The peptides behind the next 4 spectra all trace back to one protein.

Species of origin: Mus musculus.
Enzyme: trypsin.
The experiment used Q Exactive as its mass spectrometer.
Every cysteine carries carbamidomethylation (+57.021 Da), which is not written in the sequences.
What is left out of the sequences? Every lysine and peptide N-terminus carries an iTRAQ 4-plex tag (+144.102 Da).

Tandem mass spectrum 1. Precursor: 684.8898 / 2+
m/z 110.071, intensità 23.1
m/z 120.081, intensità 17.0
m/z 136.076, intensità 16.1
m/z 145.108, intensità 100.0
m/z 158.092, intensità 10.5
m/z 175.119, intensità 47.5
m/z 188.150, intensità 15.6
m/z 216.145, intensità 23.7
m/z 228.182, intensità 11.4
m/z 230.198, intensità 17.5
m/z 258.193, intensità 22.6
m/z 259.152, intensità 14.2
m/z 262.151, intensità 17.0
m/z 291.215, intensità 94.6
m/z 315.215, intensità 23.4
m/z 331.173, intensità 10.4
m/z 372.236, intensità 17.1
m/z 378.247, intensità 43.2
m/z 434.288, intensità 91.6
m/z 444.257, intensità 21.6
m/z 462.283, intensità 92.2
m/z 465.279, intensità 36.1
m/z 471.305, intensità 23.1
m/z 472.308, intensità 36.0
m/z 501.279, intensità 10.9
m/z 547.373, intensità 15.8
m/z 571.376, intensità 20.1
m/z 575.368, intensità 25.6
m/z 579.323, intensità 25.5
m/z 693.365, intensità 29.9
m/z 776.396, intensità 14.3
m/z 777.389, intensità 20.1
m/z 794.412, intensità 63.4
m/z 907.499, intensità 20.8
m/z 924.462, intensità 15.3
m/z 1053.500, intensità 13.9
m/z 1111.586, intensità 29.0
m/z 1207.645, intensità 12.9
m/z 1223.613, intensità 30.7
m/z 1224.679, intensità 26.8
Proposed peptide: LGFITNNSSK
Assignment confidence: very strong
Ion assignments:
* 120.081 = imm(F)
* 145.108 = cleaved tag
* 230.198 = a1
* 258.193 = b1
* 291.215 = y1
* 315.215 = b2
* 378.247 = y2
* 434.288 = a3
* 462.283 = b3
* 465.279 = y3
* 547.373 = a4
* 575.368 = b4
* 579.323 = y4
* 693.365 = y5
* 776.396 = y6-H2O
* 777.389 = y6-NH3
* 794.412 = y6
* 907.499 = y7
* 1111.586 = y9

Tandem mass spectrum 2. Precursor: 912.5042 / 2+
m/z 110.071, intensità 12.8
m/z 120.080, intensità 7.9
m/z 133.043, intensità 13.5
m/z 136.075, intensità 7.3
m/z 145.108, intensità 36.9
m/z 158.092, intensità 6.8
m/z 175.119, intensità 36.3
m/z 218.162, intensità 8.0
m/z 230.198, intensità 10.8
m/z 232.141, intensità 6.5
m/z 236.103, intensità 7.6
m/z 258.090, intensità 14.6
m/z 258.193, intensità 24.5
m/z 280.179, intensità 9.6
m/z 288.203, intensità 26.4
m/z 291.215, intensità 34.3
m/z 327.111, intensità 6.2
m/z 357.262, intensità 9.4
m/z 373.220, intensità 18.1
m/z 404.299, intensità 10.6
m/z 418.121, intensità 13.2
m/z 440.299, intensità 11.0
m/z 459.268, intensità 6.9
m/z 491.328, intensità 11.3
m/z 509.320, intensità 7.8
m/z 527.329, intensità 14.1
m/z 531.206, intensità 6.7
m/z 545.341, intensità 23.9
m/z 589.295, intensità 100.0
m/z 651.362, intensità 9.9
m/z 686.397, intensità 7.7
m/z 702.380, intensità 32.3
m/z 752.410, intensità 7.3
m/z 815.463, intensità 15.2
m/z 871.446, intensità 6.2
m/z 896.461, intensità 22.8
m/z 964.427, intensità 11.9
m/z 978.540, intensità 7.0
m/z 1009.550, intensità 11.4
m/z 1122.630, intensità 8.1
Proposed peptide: LDTDILLGSTCSLK
Assignment confidence: very strong
Ion assignments:
* 133.043 = imm(C(cam))
* 145.108 = cleaved tag
* 230.198 = a1
* 258.193 = b1
* 291.215 = y1
* 373.220 = b2
* 404.299 = y2
* 491.328 = y3
* 589.295 = b4
* 651.362 = y4
* 702.380 = b5
* 752.410 = y5
* 815.463 = b6
* 896.461 = y7
* 1009.550 = y8
* 1122.630 = y9

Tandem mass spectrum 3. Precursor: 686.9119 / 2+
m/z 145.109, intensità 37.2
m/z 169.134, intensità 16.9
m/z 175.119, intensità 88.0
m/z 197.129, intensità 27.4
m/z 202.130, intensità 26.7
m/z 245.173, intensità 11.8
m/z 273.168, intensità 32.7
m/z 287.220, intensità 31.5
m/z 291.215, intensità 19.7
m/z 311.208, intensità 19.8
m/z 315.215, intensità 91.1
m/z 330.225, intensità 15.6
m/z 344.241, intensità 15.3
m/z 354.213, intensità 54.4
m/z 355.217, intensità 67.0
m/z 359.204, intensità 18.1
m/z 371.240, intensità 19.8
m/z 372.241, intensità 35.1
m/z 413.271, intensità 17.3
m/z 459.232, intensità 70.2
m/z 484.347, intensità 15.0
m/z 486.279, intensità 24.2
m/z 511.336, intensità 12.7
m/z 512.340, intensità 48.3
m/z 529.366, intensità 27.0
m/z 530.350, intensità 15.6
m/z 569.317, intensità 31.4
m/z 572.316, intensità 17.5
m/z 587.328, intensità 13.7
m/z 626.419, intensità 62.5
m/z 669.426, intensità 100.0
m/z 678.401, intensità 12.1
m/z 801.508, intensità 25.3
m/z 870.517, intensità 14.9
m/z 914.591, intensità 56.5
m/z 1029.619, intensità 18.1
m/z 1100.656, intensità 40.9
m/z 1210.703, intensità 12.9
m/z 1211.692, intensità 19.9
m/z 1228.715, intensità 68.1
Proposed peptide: QADIIGKPSR
Assignment confidence: very strong
Ion assignments:
* 145.109 = cleaved tag
* 175.119 = y1
* 245.173 = a1
* 273.168 = b1
* 359.204 = y3
* 459.232 = b3
* 572.316 = b4
* 678.401 = prec-NH3++
* 801.508 = y6
* 914.591 = y7
* 1029.619 = y8
* 1100.656 = y9

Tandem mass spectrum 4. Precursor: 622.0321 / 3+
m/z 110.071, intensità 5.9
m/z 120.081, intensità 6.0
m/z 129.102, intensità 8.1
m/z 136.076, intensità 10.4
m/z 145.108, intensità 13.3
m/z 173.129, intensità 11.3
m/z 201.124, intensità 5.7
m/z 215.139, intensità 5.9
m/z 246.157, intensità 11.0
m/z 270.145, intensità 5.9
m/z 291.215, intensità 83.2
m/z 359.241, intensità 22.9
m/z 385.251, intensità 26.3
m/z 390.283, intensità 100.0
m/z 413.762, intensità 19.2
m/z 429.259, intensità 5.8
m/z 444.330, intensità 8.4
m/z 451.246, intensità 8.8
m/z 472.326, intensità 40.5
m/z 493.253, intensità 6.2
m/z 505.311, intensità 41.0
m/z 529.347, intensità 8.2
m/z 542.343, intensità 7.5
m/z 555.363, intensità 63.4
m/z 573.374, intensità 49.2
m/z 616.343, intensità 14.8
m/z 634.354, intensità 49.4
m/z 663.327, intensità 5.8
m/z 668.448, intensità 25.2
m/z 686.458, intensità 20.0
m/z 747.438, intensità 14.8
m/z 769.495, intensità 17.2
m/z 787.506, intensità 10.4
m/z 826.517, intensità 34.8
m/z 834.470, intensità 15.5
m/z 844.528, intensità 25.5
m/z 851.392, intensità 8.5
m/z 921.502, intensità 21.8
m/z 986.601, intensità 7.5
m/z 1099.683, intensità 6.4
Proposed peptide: TILTLTGVSSLEDVK
Assignment confidence: very strong
Ion assignments:
* 145.108 = cleaved tag
* 173.129 = int(SL-CO)
* 201.124 = int(SL)
* 215.139 = int(LT)
* 246.157 = b1
* 291.215 = y1
* 359.241 = b2
* 390.283 = y2
* 444.330 = a3
* 472.326 = b3
* 505.311 = y3
* 555.363 = b4-H2O
* 573.374 = b4
* 616.343 = y4-H2O
* 634.354 = y4
* 668.448 = b5-H2O
* 686.458 = b5
* 747.438 = y5
* 769.495 = b6-H2O
* 787.506 = b6
* 826.517 = b7-H2O
* 834.470 = y6
* 844.528 = b7
* 921.502 = y7

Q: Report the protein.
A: Glycerol-3-phosphate phosphatase (Pgp, Q8CHP8).

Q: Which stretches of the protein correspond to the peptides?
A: LGFITNNSSK (63-72), QADIIGKPSR (229-238), LDTDILLGSTCSLK (262-275), TILTLTGVSSLEDVK (276-290).

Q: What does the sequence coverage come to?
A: Covered residues: 49/321 (15%).